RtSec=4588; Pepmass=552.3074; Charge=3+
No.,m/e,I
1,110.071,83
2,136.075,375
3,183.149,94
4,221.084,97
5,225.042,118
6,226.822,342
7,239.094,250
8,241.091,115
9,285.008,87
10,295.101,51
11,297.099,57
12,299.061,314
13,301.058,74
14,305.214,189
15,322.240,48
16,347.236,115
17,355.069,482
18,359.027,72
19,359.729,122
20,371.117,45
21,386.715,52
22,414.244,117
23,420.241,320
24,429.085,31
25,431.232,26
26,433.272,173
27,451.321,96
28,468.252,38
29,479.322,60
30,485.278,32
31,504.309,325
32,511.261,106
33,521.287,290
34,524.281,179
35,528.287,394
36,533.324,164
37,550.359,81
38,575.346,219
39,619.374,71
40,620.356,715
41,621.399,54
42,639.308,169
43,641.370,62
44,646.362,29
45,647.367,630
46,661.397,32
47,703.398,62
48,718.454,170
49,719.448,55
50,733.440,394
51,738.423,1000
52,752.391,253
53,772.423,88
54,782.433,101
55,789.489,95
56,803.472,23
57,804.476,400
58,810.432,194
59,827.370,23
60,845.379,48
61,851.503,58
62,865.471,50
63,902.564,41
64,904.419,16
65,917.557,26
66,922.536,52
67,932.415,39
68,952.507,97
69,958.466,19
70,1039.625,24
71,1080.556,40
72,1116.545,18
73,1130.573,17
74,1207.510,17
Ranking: {"(tmtpro)-QAAQSILDYVSR": "99%"}
Modified residues: a TMTpro tag on the N-terminus
Calculated mass: 1653.9011 Da
Error: -0.4 ppm
Source protein: Putative outer membrane protein (Bd3059, Q6MIT9)
Residues: 236-247
Organism: Bdellovibrio bacteriovorus
Ion assignments:
imm. Y	136.075
tag ion	305.214
b(1)	433.272
b(2)	504.309
y(4)	524.281
b(3)	575.346
y(5)	639.308
b(4)	703.398
y(6)	752.391
b(5)-H2O	772.423
y(7)	865.471
y(8)	952.507
y(9)	1080.556
Probably mixed in: (tmtpro)-TDVLALPLPQQR (3+, m/z 552.33): y(3) 431.232, b(2) 521.287, y(4) 528.287, b(3) 620.356, y(5) 641.370, b(4) 733.440, y(6) 738.423, b(5) 804.476, y(7) 851.503, b(6) 917.557

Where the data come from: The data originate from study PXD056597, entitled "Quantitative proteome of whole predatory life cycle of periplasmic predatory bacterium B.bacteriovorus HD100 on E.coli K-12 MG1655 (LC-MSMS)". The origin of the sample is Bdellovibrio bacteriovorus HD100. Digestion was done with trypsin. MS/MS acquired on Orbitrap Fusion Lumos.